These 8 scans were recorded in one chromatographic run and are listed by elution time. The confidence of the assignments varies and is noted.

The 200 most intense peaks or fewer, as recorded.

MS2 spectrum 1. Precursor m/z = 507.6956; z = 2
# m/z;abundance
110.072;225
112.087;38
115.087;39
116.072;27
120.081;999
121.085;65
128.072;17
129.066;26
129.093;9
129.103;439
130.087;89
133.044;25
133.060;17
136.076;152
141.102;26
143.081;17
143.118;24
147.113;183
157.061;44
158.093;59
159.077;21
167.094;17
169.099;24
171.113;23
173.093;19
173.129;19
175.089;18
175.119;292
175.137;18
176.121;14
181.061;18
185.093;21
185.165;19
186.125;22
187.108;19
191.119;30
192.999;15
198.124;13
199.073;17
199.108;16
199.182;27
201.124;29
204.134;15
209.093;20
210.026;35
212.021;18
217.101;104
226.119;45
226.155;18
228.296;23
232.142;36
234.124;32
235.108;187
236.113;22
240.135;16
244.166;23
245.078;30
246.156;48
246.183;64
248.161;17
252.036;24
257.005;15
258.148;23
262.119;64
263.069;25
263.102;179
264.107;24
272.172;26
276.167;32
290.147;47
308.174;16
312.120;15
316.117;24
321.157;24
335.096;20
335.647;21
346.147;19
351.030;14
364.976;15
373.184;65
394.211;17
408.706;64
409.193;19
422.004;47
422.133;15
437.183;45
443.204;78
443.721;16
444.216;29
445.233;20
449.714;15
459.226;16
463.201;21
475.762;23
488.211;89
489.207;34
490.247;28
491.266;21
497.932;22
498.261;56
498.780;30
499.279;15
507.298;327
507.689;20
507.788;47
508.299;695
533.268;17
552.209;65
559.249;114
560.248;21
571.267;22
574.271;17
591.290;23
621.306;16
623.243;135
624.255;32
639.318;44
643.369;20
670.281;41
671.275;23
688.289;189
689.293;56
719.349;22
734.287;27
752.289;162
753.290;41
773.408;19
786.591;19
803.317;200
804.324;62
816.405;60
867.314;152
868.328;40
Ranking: {"FDEADM(ox)DR": "99%"}
Mods: oxidation on M6 | Formula: C40H59N11O18S | Explained intensity: 41% | Neutral mass: 1013.377 Da
Fragment annotation:
120.081	imm. F
175.119	y1
803.317	y7-CH4SO
688.289	y6-CH4SO
235.108	a2
263.102	b2
752.289	y6
867.314	y7
623.243	y5
559.249	y5-CH4SO
488.211	y4-CH4SO
373.184	y3-CH4SO
121.085	imm. F iso1
552.209	y4
804.324	y7-CH4SO iso1
158.093	y1-NH3
689.293	y6-CH4SO iso1
290.147	y2
437.183	y3
753.290	y6 iso1
112.087	imm. R-NH3
316.117	internal-DEA
264.107	b2 iso1
236.113	a2 iso1
560.248	y5-CH4SO iso1
176.121	y1 iso1

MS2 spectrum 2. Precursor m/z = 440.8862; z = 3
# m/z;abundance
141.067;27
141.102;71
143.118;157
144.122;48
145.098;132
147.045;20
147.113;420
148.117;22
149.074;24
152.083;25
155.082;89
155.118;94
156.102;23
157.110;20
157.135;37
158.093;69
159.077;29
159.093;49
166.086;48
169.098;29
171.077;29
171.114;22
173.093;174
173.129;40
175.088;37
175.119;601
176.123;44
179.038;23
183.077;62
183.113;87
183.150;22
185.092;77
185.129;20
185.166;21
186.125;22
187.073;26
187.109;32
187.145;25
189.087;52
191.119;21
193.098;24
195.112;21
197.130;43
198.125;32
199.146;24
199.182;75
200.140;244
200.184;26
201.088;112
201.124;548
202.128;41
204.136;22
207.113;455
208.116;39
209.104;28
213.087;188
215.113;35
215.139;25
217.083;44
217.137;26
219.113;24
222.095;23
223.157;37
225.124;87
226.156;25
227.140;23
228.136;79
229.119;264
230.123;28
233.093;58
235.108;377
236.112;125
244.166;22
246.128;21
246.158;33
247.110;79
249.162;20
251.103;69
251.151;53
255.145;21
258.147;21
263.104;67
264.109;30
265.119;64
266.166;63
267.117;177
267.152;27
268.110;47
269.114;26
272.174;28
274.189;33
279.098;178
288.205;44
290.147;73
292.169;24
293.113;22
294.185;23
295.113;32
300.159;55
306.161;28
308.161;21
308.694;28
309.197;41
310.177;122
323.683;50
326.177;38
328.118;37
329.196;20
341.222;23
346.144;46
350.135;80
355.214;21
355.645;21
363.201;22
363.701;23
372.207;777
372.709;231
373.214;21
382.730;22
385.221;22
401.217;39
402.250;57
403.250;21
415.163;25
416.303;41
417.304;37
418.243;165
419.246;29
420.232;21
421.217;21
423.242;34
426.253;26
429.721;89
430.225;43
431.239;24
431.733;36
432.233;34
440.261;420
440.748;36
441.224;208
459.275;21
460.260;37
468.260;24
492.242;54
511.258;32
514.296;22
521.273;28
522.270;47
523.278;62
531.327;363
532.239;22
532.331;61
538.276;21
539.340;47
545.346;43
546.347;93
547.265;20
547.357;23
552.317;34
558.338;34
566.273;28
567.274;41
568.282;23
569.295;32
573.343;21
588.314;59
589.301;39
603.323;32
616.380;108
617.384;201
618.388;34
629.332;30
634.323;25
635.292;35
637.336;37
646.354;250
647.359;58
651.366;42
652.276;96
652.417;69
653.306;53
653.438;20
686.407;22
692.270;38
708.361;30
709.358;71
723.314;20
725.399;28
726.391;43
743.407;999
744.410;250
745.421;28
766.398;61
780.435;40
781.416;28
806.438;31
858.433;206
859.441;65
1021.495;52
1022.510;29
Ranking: {"VEAYDPDIKDR": "99%"}
Mods: none | Formula: C57H89N15O21 | Explained intensity: 51% | Neutral mass: 1319.637 Da
Fragment annotation:
743.407	y6
372.207	y6++
175.119	y1
201.124	a2
207.113	internal-AY-CO
235.108	internal-AY
531.327	y4
229.119	b2
646.354	y5
744.410	y6 iso1
372.709	y6++ iso1
858.433	y7
213.087	internal-DP
279.098	internal-YD
173.093	internal-EA-CO
418.243	y3
236.112	internal-AY iso1
201.088	internal-EA
429.721	y7++
350.135	internal-AYD
185.092	internal-DP-CO
290.147	y2
158.093	y1-NH3
251.103	internal-YD-CO
859.441	y7 iso1
266.166	y4++
183.077	internal-EA-H2O
532.331	y4 iso1
647.359	y5 iso1
300.159	b3
1021.495	y8
323.683	y5++
176.123	y1 iso1
430.225	y7++ iso1
202.128	a2 iso1
208.116	internal-AY-CO iso1
401.217	y3-NH3
328.118	internal-DPD
511.258	y8++
569.295	internal-PDIKD
629.332	y5-NH3
419.246	y3 iso1
725.399	y6-H2O
230.123	b2 iso1
363.201	y6-H2O++
514.296	y4-NH3
373.214	y6++ iso2
157.110	y1-H2O

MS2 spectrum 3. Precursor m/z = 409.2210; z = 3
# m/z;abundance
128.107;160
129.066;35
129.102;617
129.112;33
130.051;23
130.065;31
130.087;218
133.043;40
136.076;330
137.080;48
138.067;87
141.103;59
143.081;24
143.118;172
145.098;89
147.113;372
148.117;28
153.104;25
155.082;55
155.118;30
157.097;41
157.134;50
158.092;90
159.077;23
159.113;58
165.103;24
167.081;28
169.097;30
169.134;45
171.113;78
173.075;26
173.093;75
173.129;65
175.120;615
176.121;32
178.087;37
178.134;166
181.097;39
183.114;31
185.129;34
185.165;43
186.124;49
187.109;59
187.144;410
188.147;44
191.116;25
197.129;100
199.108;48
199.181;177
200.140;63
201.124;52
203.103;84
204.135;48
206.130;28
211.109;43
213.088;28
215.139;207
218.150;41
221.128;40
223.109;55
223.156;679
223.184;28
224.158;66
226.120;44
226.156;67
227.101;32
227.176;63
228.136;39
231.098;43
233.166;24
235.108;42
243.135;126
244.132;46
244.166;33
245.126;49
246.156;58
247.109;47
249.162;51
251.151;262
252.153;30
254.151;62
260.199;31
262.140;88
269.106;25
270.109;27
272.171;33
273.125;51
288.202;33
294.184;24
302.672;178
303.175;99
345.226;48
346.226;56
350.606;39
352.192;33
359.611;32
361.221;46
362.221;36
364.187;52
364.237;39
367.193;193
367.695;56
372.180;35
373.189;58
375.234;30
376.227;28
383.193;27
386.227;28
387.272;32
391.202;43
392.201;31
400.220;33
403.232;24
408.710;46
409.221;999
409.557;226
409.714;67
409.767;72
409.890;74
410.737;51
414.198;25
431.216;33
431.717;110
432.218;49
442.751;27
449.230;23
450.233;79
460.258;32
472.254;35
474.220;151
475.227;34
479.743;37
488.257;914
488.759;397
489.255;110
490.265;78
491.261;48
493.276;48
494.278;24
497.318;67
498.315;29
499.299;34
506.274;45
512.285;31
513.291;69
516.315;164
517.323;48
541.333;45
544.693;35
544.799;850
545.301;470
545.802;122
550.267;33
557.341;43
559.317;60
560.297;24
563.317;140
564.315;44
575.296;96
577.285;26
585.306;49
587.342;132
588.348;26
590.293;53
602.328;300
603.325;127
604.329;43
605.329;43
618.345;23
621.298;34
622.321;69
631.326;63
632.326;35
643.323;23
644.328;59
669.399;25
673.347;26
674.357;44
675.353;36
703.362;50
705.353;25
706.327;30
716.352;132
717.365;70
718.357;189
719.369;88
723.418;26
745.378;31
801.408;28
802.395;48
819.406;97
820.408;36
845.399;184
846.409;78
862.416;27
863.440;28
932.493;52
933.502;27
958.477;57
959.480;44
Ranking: {"HILEEIC(cam)RR": "99%"}
Mods: carbamidomethylation on C7 | Formula: C51H88N18O15S | Explained intensity: 41% | From protein: Phosphoribosylformylglycinamidine synthase (A0A8R1WNH8) | Neutral mass: 1224.641 Da
Fragment annotation:
409.221	parent+++
488.257	y7++
544.799	y8++
223.156	a2
175.120	y1
545.301	y8++ iso1
488.759	y7++ iso1
251.151	b2
409.557	parent+++ iso1
367.193	y5++
845.399	y6-NH3
302.672	y4++
716.352	y5-NH3
545.802	y8++ iso2
431.717	y6++
303.175	y4++ iso1
158.092	y1-NH3
846.409	y6-NH3 iso1
409.890	parent+++ iso2
622.321	b5
224.158	a2 iso1
958.477	y7-NH3
346.226	b3-H2O
367.695	y5++ iso1
432.218	y6++ iso1
493.276	b4
959.480	y7-NH3 iso1
133.043	imm. C(cam)
364.237	b3
479.743	y7-NH3++
372.180	internal-LEE
176.121	y1 iso1
252.153	b2 iso1
862.416	y6
494.278	b4 iso1

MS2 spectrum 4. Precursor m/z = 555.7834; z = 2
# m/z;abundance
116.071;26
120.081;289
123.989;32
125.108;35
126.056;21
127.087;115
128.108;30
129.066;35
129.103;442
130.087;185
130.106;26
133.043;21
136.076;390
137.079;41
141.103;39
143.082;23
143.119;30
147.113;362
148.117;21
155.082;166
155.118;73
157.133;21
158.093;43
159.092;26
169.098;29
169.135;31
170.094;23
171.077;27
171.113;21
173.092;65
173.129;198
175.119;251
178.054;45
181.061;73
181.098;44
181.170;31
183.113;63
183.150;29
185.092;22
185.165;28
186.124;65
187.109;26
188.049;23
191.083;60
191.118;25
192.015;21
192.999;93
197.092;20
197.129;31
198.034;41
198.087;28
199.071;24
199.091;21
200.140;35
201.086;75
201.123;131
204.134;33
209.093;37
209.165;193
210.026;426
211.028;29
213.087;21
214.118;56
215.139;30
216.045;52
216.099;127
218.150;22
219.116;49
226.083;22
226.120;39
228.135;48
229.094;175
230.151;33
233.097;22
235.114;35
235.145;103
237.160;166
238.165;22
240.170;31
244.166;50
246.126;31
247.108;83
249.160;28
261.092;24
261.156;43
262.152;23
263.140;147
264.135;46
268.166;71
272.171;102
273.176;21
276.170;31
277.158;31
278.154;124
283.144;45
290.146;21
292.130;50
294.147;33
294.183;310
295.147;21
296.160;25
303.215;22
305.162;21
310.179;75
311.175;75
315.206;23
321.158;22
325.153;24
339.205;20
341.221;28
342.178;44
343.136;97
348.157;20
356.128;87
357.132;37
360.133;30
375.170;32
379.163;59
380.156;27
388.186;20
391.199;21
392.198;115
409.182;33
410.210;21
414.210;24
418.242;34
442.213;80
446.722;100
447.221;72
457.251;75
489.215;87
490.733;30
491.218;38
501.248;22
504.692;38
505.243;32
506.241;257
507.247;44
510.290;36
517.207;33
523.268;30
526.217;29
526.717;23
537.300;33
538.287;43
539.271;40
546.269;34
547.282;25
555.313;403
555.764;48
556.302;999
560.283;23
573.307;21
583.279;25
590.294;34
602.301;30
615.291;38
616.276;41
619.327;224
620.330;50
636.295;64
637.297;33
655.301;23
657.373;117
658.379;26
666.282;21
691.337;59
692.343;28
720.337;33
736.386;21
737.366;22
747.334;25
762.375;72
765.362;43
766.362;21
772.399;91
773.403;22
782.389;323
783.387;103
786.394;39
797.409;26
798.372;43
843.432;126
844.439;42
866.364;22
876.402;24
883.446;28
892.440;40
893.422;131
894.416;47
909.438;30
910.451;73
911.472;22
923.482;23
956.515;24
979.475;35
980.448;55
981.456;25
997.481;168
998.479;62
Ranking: {"LSQYLNNMK": "99%"}
Mods: none | Formula: C48H79N13O15S | Explained intensity: 30% | Neutral mass: 1109.552 Da
Fragment annotation:
129.103	y1-H2O
136.076	imm. Y
147.113	y1
782.389	y6
506.241	y4
619.327	y5
173.129	a2
130.087	y1-NH3
997.481	y8
201.123	b2
893.422	y7-NH3
278.154	y2
392.198	y3
783.387	y6 iso1
489.215	y4-NH3
311.175	b3-H2O
910.451	y7
183.113	b2-H2O
998.479	y8 iso1
379.163	internal-SQY
980.448	y8-NH3
620.330	y5 iso1
342.178	internal-LNN
507.247	y4 iso1
765.362	y6-NH3
137.079	imm. Y iso1
979.475	y8-H2O
505.243	internal-YLNN
375.170	y3-NH3
360.133	internal-NNM
602.301	y5-NH3
490.733	y8-NH3++
130.106	y1-H2O iso1
981.456	y8-NH3 iso1
148.117	y1 iso1
391.199	internal-YLN
766.362	y6-NH3 iso1

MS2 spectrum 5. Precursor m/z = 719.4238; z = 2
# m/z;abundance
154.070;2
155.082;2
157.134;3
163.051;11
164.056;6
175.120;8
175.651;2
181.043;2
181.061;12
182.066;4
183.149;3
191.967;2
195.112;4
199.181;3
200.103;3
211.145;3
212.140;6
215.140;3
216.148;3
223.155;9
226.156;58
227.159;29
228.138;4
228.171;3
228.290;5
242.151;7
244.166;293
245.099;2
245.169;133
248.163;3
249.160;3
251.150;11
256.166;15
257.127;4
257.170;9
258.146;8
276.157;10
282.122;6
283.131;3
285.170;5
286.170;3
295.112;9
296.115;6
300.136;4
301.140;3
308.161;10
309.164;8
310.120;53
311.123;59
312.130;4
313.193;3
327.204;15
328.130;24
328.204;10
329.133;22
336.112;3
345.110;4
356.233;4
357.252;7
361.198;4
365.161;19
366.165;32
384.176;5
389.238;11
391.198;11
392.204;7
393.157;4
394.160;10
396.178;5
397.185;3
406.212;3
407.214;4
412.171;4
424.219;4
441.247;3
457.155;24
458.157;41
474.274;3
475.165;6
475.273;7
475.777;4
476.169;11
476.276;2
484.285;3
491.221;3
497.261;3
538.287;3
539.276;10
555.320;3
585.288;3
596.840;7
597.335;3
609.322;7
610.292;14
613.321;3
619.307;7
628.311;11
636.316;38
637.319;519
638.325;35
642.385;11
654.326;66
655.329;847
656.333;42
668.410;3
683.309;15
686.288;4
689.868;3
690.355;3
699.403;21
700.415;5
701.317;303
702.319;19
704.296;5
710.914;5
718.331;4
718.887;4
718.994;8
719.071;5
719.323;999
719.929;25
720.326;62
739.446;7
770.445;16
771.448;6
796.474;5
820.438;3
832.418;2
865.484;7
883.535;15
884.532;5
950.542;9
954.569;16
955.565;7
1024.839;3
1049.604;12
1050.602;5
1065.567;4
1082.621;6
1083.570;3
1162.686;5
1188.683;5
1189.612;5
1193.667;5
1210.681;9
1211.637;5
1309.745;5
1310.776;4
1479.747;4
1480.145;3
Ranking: {"KVQQALAGPGVLEK": "90%"}
Mods: none | Formula: C64H112N18O19 | Explained intensity: 5% | Neutral mass: 1436.833 Da
Fragment annotation:
699.403	y7
954.569	y10
770.445	y8
883.535	y9
1049.604	b11
389.238	y3
642.385	y6
276.157	y2
1210.681	y12
950.542	b10
258.146	y2-H2O
596.840	y12-H2O++
955.565	y10 iso1
739.446	b7
771.448	y8 iso1
1082.621	y11
1309.745	y13
1193.667	y12-NH3
796.474	b8
1050.602	b11 iso1
710.914	parent-NH3++
884.532	y9 iso1
1162.686	b12
356.233	b3
668.410	b6
228.171	b2
555.320	b5
211.145	b2-NH3
484.285	b4

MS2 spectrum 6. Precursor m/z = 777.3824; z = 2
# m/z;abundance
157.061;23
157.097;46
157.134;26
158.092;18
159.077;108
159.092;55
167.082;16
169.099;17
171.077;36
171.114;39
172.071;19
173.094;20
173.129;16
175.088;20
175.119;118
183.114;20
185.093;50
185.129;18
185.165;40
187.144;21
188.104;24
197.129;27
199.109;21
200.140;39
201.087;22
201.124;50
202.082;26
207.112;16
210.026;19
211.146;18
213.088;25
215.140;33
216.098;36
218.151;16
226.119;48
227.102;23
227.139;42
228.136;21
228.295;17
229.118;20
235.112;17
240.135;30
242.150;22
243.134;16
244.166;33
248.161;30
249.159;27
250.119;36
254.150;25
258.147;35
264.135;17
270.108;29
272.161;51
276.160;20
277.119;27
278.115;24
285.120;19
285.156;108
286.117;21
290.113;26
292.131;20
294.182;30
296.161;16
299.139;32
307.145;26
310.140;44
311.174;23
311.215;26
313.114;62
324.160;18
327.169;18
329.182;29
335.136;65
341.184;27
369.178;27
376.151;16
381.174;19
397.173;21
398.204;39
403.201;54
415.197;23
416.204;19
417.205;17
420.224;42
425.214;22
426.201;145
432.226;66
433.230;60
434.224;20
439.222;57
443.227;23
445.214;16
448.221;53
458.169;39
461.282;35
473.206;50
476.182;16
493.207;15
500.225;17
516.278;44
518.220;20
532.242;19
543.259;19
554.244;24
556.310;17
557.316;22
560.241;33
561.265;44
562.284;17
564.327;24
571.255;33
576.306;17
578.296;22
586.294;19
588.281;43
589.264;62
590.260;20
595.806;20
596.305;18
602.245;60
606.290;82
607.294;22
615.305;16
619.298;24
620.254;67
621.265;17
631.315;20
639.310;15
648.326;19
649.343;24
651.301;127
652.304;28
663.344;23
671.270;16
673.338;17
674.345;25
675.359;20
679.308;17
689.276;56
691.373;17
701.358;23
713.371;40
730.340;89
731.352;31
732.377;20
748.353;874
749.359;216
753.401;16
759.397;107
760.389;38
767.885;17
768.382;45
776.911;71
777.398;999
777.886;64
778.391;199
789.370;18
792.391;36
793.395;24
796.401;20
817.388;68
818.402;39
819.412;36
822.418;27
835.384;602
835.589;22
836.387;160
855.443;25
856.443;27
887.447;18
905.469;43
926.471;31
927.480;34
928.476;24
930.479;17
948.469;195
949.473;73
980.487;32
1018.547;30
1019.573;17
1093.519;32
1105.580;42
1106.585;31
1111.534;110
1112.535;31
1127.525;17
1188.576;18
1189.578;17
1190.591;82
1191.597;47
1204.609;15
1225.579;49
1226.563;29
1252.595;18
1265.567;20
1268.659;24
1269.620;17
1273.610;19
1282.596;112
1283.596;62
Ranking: {"SALGNYISPPDYEK": "99%"}
Mods: none | Formula: C70H104N16O24 | Explained intensity: 46% | From protein: Phosphoenolpyruvate carboxykinase [GTP] (733130, Q1HPM3) | Neutral mass: 1552.750 Da
Fragment annotation:
748.353	y6
835.384	y7
749.359	y6 iso1
948.469	y8
836.387	y7 iso1
426.201	b5-NH3
651.301	y5
1282.596	y11
1111.534	y9
285.156	internal-LGN
159.077	b2
730.340	y6-H2O
606.290	b6
949.473	y8 iso1
335.136	internal-GNY
1283.596	y11 iso1
589.264	b6-NH3
602.245	internal-PPDYE
439.222	y3
448.221	internal-LGNY
272.161	b3
185.093	internal-SP
473.206	internal-PPDY
201.124	internal-IS
1225.579	y10
157.097	internal-SP-CO
310.140	internal-PPD
588.281	b6-H2O
171.114	internal-LG
250.119	internal-NY-CO
258.147	y2-H2O
244.166	a3
1093.519	y9-H2O
1112.535	y9 iso1
329.182	b4
652.304	y5 iso1
157.134	internal-AL-CO
254.150	b3-H2O
213.088	internal-PD
554.244	y4
278.115	internal-NY
311.174	b4-H2O
443.227	b5
701.358	b7-H2O
578.296	a6
425.214	b5-H2O
242.150	internal-ALG
607.294	b6 iso1
397.173	internal-SPPD
1265.567	y11-NH3
183.114	internal-IS-H2O
172.071	internal-GN
185.129	internal-AL
167.082	internal-SP-H2O
173.129	internal-IS-CO
376.151	internal-PDY

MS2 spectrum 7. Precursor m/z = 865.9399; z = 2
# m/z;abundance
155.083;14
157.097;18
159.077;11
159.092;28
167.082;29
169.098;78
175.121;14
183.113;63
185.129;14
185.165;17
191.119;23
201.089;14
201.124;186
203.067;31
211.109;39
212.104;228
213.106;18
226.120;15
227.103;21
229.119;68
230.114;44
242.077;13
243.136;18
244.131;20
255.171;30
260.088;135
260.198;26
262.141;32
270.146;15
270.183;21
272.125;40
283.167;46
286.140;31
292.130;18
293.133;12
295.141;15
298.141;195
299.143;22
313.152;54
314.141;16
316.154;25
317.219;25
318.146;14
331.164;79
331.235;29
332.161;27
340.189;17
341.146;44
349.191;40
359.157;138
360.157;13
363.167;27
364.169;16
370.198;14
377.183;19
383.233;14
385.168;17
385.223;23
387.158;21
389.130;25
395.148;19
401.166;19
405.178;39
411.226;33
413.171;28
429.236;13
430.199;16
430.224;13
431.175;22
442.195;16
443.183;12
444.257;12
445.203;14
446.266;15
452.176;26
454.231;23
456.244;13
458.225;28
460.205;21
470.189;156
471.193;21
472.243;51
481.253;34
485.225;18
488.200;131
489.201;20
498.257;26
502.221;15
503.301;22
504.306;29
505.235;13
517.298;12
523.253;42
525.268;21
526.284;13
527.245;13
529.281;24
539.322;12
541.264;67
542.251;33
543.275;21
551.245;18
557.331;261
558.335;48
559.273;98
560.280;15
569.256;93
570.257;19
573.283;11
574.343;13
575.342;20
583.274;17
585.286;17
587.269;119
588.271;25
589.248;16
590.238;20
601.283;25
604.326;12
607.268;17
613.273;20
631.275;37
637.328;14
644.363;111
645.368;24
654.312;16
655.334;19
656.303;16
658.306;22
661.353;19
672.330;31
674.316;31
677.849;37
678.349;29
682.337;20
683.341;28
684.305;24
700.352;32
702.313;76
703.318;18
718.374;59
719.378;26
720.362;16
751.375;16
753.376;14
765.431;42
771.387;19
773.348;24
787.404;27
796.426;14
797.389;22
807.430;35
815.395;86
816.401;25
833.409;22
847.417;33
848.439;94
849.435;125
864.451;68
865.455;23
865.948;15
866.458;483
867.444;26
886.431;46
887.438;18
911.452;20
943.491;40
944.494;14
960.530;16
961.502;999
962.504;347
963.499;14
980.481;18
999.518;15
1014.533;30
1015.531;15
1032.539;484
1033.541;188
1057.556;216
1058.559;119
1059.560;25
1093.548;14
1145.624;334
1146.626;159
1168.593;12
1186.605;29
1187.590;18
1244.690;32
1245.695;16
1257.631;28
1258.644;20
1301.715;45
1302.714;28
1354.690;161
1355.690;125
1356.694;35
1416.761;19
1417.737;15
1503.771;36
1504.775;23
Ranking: {"GTAFPAEPLEGGSAAIDK": "90%"}
Mods: none | Formula: C76H119N19O27 | Explained intensity: 16% | From protein: Electron transfer flavoprotein subunit alpha (A0A8R2LUX5) | Neutral mass: 1729.865 Da
Fragment annotation:
212.104	b3-H2O
1057.556	y11
1354.690	y14
1355.690	y14 iso1
1058.559	y11 iso1
718.374	y8
472.243	y10-NH3++
230.114	b3
349.191	a4
677.849	y14++
1356.694	y14 iso2
847.417	y9
262.141	y2
674.316	b7
1186.605	y12
678.349	y14++ iso1
1257.631	y13
719.378	y8 iso1
1059.560	y11 iso2
529.281	y11++
1258.644	y13 iso1
244.131	y2-H2O
377.183	b4
661.353	y7
213.106	b3-H2O iso1
585.286	y12-NH3++
656.303	b7-H2O
751.375	y15++
446.266	y4
429.236	y4-NH3
1168.593	y12-H2O
517.298	y5
604.326	y6
159.077	b2

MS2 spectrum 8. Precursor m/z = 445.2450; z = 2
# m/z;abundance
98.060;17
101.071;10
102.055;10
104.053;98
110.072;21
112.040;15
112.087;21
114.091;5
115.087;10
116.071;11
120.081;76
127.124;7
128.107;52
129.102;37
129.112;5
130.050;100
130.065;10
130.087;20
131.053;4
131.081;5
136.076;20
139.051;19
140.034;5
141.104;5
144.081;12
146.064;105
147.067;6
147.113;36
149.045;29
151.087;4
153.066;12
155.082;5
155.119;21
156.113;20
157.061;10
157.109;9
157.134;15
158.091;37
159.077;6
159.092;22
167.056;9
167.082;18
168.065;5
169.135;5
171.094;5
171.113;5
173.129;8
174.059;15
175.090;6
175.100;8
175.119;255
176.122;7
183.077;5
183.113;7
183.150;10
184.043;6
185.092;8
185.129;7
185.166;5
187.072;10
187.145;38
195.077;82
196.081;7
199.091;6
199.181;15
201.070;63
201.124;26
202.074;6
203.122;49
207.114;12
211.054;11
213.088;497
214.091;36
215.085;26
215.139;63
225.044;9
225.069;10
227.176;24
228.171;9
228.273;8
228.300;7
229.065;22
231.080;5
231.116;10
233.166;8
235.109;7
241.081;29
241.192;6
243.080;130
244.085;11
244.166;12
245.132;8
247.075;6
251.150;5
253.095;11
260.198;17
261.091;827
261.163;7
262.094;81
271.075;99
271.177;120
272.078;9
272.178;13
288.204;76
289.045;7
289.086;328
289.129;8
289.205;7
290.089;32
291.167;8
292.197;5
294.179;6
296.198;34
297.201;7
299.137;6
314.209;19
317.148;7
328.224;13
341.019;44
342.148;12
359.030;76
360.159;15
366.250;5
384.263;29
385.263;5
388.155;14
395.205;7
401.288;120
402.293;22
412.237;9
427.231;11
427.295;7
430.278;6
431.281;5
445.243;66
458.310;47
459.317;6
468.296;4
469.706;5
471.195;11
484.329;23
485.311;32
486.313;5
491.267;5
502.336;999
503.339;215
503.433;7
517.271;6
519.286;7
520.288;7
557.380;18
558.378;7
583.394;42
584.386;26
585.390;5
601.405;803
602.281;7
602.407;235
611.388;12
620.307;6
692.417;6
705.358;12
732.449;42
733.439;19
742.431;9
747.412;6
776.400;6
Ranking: {"LMDELLR": "45%", "GDDSLILR selected as M+1": "10%"}
Neutral mass: 888.475 Da
Fragment annotation (first sequence):
175.119	y1
401.288	y3
271.177	y2-NH3
104.053	imm. M
288.204	y2
445.243	parent++
158.091	y1-NH3
384.263	y3-NH3
402.293	y3 iso1
112.087	imm. R-NH3
360.159	b3
272.178	y2-NH3 iso1
342.148	b3-H2O
471.195	b4-H2O
102.055	imm. E
157.109	y1-H2O
245.132	b2
602.281	b5
176.122	y1 iso1
776.400	y6
129.112	imm. R
385.263	y3-NH3 iso1

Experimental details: The sample originates from Bombyx mori. The sample: material: whole animal; time: pupa, day 3 post-pupation; stage: pupa. The digest was prepared with trypsin. The instrument in this experiment was Orbitrap Exploris 480; ions were fragmented by HCD.